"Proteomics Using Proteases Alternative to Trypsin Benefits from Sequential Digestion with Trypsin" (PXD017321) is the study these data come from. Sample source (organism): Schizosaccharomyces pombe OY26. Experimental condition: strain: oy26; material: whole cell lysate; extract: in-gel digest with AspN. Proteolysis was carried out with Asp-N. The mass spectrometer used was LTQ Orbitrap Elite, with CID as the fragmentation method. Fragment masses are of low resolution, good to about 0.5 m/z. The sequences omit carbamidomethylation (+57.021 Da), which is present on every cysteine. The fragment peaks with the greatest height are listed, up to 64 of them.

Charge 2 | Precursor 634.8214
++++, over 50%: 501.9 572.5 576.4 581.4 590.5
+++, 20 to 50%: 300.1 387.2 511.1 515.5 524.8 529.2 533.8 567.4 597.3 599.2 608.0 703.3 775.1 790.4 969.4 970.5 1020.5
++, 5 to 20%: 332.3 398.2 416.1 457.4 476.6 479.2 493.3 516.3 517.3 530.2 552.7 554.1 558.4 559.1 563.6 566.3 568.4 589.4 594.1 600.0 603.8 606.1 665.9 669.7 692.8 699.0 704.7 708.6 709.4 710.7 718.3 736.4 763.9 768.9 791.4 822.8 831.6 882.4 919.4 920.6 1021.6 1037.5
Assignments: y3+ +PIA = 300.1, y4+ +S = 387.2, y7+ +STK = 703.3, y8+ +S = 790.4, y9+ +E = 919.4, y10+ +T = 1020.5, b4+ = 479.2, b5+ +S = 566.3, b8+ +STK = 882.4, b9+ +S = 969.4, b10++ +P = 533.8, b11++ +I = 590.5, y10-H2O++ = 501.9, y8+ M+1 = 791.4, b9+ M+1 = 970.5, y10+ M+1 = 1021.6
Peptide: FTTESSTKSPIA, 99%
Elemental formula: C55H89N13O21 | Calculated mass: 1267.6296 Da | Matched intensity: 33% | Backbone bonds with an ion: 8 of 11 | Protein: Cardiolipin synthase (CMP-forming) / mitochondrial hydrolase fusion protein (crd1, O13899) | Residues: 25-36 | Organism: Schizosaccharomyces pombe | Observed mass: 1267.628 Da | Cleavage: one end was not made by the enzyme